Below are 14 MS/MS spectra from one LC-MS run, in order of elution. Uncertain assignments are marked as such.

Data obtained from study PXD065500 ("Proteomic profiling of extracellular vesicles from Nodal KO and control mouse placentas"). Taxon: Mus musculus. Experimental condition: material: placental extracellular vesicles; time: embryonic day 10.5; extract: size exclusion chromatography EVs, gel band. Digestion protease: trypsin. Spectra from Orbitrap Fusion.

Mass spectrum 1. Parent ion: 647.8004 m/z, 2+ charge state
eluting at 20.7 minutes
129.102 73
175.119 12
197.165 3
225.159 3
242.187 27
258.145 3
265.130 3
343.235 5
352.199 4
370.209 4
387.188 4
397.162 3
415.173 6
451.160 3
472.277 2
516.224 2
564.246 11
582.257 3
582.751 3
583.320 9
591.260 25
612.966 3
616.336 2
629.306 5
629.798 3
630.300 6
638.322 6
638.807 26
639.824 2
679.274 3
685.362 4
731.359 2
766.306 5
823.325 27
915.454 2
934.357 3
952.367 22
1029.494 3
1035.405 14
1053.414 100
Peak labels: y1 175.119; b2-NH3 225.159; b2 242.187; b3 343.235; y3 451.160; b4 472.277; y4 564.246; y10-H2O++ 582.257; y10-NH3++ 582.751; y10++ 591.260; b6 616.336; y5 679.274; b7 731.359; y6 766.306; y7 823.325; y8-H2O 934.357; y8 952.367; y9-H2O 1035.405; y9 1053.414
Hits:
  LKTEGSDLC[+58.0055]DR (confidence 90%)

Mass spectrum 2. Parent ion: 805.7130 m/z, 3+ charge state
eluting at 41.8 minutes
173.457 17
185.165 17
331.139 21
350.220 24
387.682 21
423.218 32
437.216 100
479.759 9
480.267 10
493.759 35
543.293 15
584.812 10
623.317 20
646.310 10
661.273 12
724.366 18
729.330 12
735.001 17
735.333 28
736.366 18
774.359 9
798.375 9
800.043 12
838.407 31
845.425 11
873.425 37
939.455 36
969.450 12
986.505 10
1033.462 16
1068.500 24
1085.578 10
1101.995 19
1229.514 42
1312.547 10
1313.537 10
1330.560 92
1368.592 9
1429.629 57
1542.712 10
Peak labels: a2 185.165; b3 350.220; b8++ 437.216; b9++ 493.759; b10++ 543.293; b11-H2O++ 584.812; y5 623.317; y6 724.366; y19+++ 735.001; y19+++ isotope 735.333; b7 736.366; parent-NH3+++ 800.043; y7 838.407; a8 845.425; b8 873.425; y8 939.455; b9 986.505; y18++ 1033.462; y9 1068.500; b10 1085.578; y19++ 1101.995; y10 1229.514; y11-H2O 1312.547; y11-NH3 1313.537; y11 1330.560; y12 1429.629; y13 1542.712
Hits:
  VLHEAEGHIVTC[+58.0055]ETNTGEVYR (confidence 90%)

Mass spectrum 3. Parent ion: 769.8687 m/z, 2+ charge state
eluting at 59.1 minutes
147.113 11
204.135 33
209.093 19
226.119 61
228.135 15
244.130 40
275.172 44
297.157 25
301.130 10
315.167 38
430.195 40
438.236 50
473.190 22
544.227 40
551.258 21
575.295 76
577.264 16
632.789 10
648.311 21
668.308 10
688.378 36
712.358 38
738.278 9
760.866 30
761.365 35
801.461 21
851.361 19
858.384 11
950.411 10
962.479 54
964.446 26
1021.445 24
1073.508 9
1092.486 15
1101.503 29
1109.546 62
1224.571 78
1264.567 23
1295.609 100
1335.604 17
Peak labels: y1 147.113; y2 204.135; b2-H2O 226.119; b2 244.130; y3 275.172; b3-H2O 297.157; HY internal 301.130; b3 315.167; b4 430.195; y4 438.236; b9++ 551.258; y5 575.295; b5 577.264; b10++ 632.789; y11++ 648.311; b11++ 668.308; y6 688.378; y12++ 712.358; b6 738.278; parent-H2O++ 760.866; parent-NH3++ 761.365; y7 801.461; b7 851.361; y8 962.479; b8 964.446; a9 1073.508; b9 1101.503; y9 1109.546; y10 1224.571; b10 1264.567; y11 1295.609; b11 1335.604
Hits:
  DKADFC[+58.0055]IIHYAGK (confidence 90%)

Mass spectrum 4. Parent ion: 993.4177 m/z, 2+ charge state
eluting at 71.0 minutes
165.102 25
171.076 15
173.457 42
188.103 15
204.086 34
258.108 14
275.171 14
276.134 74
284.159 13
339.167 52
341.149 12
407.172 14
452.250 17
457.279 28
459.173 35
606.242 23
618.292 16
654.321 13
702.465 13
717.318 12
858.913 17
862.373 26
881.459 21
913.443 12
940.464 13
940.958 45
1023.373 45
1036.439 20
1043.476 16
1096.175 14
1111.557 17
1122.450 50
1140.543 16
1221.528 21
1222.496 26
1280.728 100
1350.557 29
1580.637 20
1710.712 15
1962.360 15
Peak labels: b2 276.134; b3 407.172; y4 457.279; y5 618.292; y7 862.373; y8 1023.373; y9 1122.450; y10 1221.528; b10-NH3 1222.496; y11 1350.557; y14 1710.712
Hits:
  FQMTQEVVC[+58.0055]DEC[+58.0055]PNVK (confidence 90%)

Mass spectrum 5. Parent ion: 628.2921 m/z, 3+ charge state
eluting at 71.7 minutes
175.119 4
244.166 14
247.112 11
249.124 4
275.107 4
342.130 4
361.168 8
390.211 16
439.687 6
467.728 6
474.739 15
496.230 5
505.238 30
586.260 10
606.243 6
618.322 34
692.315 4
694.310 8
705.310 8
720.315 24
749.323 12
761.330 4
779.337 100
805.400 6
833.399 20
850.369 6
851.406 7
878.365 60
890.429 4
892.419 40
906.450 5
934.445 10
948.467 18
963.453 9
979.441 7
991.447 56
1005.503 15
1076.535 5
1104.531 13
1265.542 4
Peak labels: y1 175.119; LC[+58.0055]-CO internal 247.112; LC[+58.0055] internal 275.107; y3 390.211; b7++ 439.687; b8++ 496.230; y4 505.238; b5 586.260; y5 618.322; b6 749.323; y6-H2O 761.330; y6 779.337; a7 850.369; b7 878.365; y7 892.419; a8 963.453; b8 991.447; y8 1005.503; a9 1076.535; b9 1104.531; b10 1265.542
Hits:
  ADRDQYELLC[+58.0055]LDNTR (confidence 90%)

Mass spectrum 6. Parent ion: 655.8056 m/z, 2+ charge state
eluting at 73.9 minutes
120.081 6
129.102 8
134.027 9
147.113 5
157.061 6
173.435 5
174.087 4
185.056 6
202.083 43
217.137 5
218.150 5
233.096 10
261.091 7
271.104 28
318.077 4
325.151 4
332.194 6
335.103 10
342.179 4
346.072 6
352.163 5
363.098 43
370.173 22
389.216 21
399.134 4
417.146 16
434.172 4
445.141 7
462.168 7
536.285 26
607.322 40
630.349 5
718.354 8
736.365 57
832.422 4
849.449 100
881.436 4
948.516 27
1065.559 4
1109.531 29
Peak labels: Imm-F 120.081; y1-H2O 129.102; y1 147.113; a2 174.087; b2-NH3 185.056; b2 202.083; y2 218.150; C[+58.0055]V-CO internal 233.096; C[+58.0055]V internal 261.091; y3 332.194; a3 335.103; b3-NH3 346.072; b3 363.098; y4 389.216; a4 434.172; b4-NH3 445.141; b4 462.168; y5 536.285; y6 607.322; y7-H2O 718.354; y7 736.365; y8-NH3 832.422; y8 849.449; y9 948.516; y10 1109.531
Hits:
  SNC[+58.0055]VLEAFGNAK (confidence 90%)

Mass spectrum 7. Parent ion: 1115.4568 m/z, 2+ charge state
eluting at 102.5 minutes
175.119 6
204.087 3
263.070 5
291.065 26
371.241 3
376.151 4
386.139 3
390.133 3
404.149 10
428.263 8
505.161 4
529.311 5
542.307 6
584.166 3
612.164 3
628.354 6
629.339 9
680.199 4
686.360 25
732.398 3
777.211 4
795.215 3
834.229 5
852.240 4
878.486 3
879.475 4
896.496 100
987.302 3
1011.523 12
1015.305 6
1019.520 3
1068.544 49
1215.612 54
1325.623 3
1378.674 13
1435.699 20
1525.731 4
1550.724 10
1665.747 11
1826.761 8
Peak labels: y1 175.119; a2 263.070; b2 291.065; y3 371.241; a3 376.151; b3-H2O 386.139; LC[+58.0055]D internal 390.133; b3 404.149; y4 428.263; LC[+58.0055]DD internal 505.161; y5 542.307; y6 629.339; y7 686.360; b6-H2O 777.211; b6 795.215; b7-H2O 834.229; b7 852.240; y9-H2O 878.486; y9-NH3 879.475; y9 896.496; a8 987.302; y10 1011.523; b8 1015.305; y11 1068.544; y12 1215.612; y13 1378.674; y14 1435.699; y15 1550.724; y16 1665.747; y17 1826.761
Hits:
  C[+58.0055]ELC[+58.0055]DDGYFGDPLGSNGPVR (confidence 90%)

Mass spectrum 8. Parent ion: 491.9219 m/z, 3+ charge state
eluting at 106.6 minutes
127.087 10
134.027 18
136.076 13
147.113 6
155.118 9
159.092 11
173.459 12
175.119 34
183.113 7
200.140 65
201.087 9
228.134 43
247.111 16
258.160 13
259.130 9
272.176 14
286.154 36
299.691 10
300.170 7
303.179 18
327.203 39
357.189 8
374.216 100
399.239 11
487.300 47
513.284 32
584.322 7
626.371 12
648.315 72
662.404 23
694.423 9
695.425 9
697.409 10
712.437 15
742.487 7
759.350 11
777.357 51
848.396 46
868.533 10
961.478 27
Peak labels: Imm-W 159.092; y1 175.119; a2 200.140; AE internal 201.087; b2 228.134; WI-CO internal 272.176; y2-NH3 286.154; WI internal 300.170; y2 303.179; b3 327.203; y3-NH3 357.189; y3 374.216; IVW internal 399.239; y4 487.300; b4 513.284; b5 626.371; y5 648.315; b6 697.409; y6-H2O 759.350; y6 777.357; y7 848.396; y8 961.478
Hits:
  NIVWIAEC[+58.0055]IAQR (confidence 90%)

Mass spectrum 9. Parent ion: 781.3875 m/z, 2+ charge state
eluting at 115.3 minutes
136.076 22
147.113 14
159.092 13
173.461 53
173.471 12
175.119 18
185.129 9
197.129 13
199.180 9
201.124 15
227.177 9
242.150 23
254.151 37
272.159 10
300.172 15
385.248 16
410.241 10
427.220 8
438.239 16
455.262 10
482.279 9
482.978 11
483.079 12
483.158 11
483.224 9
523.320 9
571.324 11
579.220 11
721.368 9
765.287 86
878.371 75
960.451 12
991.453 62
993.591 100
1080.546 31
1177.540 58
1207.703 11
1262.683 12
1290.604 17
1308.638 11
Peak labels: Imm-W 159.092; y1 175.119; IL-CO internal 199.180; SI internal 201.124; IL internal 227.177; b3-H2O 254.151; b3 272.159; LW internal 300.172; b4 385.248; b5 571.324; y4 579.220; y6 765.287; y7 878.371; y8 991.453; y9 1177.540; y10 1290.604
Hits:
  ASILWLIGENC[+58.0055]ER (confidence 90%)

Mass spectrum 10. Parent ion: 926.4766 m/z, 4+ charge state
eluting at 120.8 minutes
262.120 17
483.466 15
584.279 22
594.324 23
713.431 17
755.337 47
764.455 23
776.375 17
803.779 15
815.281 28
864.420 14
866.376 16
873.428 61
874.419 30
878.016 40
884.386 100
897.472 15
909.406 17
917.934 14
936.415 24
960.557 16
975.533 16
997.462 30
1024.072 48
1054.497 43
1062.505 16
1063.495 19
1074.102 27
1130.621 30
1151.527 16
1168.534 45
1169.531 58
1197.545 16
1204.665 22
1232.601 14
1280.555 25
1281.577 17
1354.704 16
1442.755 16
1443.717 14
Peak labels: NF internal 262.120; y6 594.324; b6 713.431; y7 755.337; b13++ 764.455; y8-H2O 866.376; b15++ 878.016; y8 884.386; b8 975.533; y9 997.462; b17++ 1024.072; y10 1054.497; b19++ 1130.621; y11-NH3 1151.527; y11 1168.534; y11 isotope 1169.531; b10 1204.665
Hits:
  LNKPFLFDTKPLIVQYEVNFQNGIEC[+58.0055]GGAYVK (confidence 90%)

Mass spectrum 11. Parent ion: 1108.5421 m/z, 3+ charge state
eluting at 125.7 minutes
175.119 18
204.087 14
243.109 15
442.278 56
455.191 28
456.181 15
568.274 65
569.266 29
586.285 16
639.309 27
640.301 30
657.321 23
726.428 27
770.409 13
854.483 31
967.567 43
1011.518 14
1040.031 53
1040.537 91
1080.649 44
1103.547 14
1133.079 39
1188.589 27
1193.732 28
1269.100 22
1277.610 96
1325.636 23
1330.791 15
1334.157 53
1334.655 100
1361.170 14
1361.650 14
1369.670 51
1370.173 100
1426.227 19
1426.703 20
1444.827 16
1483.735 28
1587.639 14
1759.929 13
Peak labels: y1 175.119; QN internal 243.109; y4 442.278; b5-H2O 455.191; b5-NH3 456.181; b6-H2O 568.274; b6-NH3 569.266; b6 586.285; b7-H2O 639.309; b7-NH3 640.301; b7 657.321; y7 726.428; b8 770.409; y8 854.483; y9 967.567; y18++ 1011.518; y19++ 1040.031; y19++ isotope 1040.537; y10 1080.649; y20++ 1133.079; y21-NH3++ 1188.589; y11 1193.732; y22-NH3++ 1269.100; y22++ 1277.610; y23-NH3++ 1325.636; y12 1330.791; y23++ 1334.157; y23++ isotope 1334.655; y24-NH3++ 1361.170; y24-NH3++ isotope 1361.650; y24++ 1369.670; y24++ isotope 1370.173; y25++ 1426.227; y13 1444.827; y16 1759.929
Hits:
  ETGANLAIC[+58.0055]QWGFDDEANHLLLQNGLPAVR (confidence 90%)

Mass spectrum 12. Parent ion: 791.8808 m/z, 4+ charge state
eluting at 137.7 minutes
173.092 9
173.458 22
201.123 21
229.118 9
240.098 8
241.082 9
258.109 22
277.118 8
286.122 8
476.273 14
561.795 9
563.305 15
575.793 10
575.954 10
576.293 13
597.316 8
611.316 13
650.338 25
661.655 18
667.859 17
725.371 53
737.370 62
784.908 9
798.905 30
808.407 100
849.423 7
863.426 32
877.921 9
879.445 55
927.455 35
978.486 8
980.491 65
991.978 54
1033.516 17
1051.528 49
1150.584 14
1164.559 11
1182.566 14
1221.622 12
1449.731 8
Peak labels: AT internal 173.092; a2 201.123; b2 229.118; EQ-H2O internal 240.098; EQ internal 258.109; FE internal 277.118; y4 476.273; y5 563.305; b9++ 575.793; b14+++ 575.954; b14+++ isotope 576.293; b10++ 611.316; y6 650.338; b16+++ 661.655; b11++ 667.859; b12++ 725.371; y7 737.370; b13++ 798.905; y8 808.407; b14++ 863.426; y9 879.445; b15++ 927.455; y10 980.491; b16++ 991.978; b9 1150.584; y12-H2O 1164.559; y12 1182.566; b10 1221.622; b12 1449.731
Hits:
  DIKEKLC[+58.0055]YVALDFEQEMATAASSSSLEK (confidence 90%)

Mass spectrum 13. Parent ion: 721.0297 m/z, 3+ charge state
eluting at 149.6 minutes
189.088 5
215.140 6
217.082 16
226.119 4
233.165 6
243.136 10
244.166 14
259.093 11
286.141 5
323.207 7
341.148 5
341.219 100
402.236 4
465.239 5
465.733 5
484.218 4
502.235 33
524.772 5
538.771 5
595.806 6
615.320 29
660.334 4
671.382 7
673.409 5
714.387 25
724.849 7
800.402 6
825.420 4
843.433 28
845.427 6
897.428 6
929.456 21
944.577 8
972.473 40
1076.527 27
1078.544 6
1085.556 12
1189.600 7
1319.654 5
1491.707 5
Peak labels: a2 189.088; IE-CO internal 215.140; b2 217.082; IE internal 243.136; y2 244.166; EE internal 259.093; y3-H2O 323.207; y3 341.219; b8++ 465.239; b8++ isotope 465.733; y4-H2O 484.218; y4 502.235; b9++ 538.771; y5 615.320; b6 671.382; y6 714.387; y7-H2O 825.420; y7 843.433; b8 929.456; y8 972.473; b9 1076.527; y9 1085.556; b10 1189.600
Hits:
  TDVNKIEEFLEEVLC[+58.0055]PPK (confidence 90%)

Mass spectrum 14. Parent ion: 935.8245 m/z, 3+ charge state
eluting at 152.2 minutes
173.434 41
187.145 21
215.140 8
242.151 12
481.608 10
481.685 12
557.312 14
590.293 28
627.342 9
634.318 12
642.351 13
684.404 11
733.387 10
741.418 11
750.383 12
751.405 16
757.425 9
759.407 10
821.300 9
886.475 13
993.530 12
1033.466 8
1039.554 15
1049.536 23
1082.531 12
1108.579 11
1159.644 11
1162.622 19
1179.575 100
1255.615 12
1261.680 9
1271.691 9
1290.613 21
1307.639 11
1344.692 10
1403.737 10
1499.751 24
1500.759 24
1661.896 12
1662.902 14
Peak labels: a2 187.145; b2 215.140; IQ internal 242.151; y10++ 590.293; b7-H2O 642.351; y6-H2O 733.387; b8-H2O 741.418; y6 751.405; y9 1082.531; y10 1179.575; y11-NH3 1290.613; y11 1307.639
Hits:
  TISSSLAVVDLIDAIQPGC[+58.0055]INYDLVK (confidence 60%)
  other (confidence 40%)